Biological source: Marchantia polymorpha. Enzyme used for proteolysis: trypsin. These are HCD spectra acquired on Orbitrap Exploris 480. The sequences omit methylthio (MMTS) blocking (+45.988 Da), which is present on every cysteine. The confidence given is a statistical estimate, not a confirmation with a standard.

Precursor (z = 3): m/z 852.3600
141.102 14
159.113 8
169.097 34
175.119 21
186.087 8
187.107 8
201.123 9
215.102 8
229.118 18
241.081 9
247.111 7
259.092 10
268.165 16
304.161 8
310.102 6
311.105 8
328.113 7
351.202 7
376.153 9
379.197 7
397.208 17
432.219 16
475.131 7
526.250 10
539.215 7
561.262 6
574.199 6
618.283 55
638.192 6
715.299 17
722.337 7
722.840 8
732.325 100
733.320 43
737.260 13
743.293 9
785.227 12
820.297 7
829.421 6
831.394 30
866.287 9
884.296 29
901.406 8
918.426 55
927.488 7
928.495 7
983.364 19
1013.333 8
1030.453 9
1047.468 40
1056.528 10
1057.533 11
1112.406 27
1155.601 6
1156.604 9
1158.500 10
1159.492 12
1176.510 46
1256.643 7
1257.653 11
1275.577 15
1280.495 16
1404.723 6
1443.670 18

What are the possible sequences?
VDDDEYM(ox)VEPAVEESVNGEQER [0.99]

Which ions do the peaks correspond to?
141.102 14 internal PA-CO
159.113 8 ?
169.097 34 internal PA
175.119 21 y1
186.087 8 ?
187.107 8 a2
201.123 9 internal VE-CO
215.102 8 b2
229.118 18 internal VE
241.081 9 internal EE-H2O
247.111 7 internal M(ox)V
259.092 10 internal EE
268.165 16 internal PAV
304.161 8 y2
310.102 6 ?
311.105 8 internal YM(ox)
328.113 7 ?
351.202 7 ?
376.153 9 internal M(ox)VE
379.197 7 ?
397.208 17 internal VEPA
432.219 16 y3
475.131 7 internal DDDE
526.250 10 internal PAVEE
539.215 7 internal EYM(ox)V
561.262 6 y4
574.199 6 b5
618.283 55 y5
638.192 6 ?
715.299 17 y6-NH3
722.337 7 y13 2+
722.840 8 y13 2+ 13C
732.325 100 y6
733.320 43 ?
737.260 13 b6
743.293 9 ?
785.227 12 ?
820.297 7 b7-CH4SO
829.421 6 ?
831.394 30 y7
866.287 9 b7-H2O
884.296 29 b7
901.406 8 y8-NH3
918.426 55 y8
927.488 7 ?
928.495 7 ?
983.364 19 b8
1013.333 8 ?
1030.453 9 ?
1047.468 40 y9
1056.528 10 ?
1057.533 11 ?
1112.406 27 b9
1155.601 6 ?
1156.604 9 ?
1158.500 10 y10-H2O
1159.492 12 y10-NH3
1176.510 46 y10
1256.643 7 ?
1257.653 11 ?
1275.577 15 y11
1280.495 16 b11
1404.723 6 ?
1443.670 18 y13
Likely interfering peptide: NANFTVEVQGEEPLR, 2+, precursor 851.92. Ions: b2 186.09, y8 927.49, y9 1056.53, y10 1155.60, y11 1256.64